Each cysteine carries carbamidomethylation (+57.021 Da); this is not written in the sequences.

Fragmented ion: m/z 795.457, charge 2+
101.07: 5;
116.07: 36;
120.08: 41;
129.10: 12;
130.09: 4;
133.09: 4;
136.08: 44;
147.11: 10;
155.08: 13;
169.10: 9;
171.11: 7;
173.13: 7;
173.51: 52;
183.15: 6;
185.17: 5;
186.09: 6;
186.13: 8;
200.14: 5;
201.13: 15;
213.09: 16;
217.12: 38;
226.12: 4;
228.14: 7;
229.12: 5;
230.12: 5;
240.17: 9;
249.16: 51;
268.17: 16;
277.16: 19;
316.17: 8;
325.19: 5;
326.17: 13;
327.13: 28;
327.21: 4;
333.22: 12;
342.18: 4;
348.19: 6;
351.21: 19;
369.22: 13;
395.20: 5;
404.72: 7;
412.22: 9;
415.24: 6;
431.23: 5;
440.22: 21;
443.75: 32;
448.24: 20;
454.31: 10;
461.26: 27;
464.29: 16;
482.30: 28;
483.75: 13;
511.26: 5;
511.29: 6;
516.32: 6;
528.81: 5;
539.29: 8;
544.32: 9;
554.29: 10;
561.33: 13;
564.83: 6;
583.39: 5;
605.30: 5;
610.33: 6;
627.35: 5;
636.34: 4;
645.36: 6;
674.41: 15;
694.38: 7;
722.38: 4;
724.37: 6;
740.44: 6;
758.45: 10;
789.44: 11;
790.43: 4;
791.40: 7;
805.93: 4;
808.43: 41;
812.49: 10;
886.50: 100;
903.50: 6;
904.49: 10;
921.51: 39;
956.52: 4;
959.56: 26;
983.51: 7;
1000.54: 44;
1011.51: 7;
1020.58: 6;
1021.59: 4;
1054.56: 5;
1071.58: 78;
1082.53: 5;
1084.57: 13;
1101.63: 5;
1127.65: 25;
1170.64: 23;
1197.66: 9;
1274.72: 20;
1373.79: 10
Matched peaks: 116.07 -> y1 +P, 217.12 -> y2 +T, 583.39 -> b5, 812.49 -> b7 +TQ, 959.56 -> b8 +F, 528.81 -> b9²⁺ +P, 1127.65 -> b10 +A, 1274.72 -> b11 +F, 1373.79 -> b12 +V, 101.07 -> imm Q, 120.08 -> imm F
Possible peptides:
#1 KLIDLTQFPAFVTP (99%)
Modified residues: none
Formula: C77H120N16O20
Explained intensity: 15%
Bond coverage: 8 of 13
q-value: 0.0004
Peptide ends: one end was not made by the enzyme

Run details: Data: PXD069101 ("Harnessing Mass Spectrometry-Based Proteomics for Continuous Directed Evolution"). Material from Saccharomyces cerevisiae was analysed. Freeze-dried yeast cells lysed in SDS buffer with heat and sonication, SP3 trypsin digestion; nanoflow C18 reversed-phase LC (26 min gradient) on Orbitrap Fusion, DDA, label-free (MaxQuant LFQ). Experimental condition: method: nano C18 LC, Orbitrap Fusion DDA, label-free. The protease used was trypsin. The experiment used HCD for fragmentation.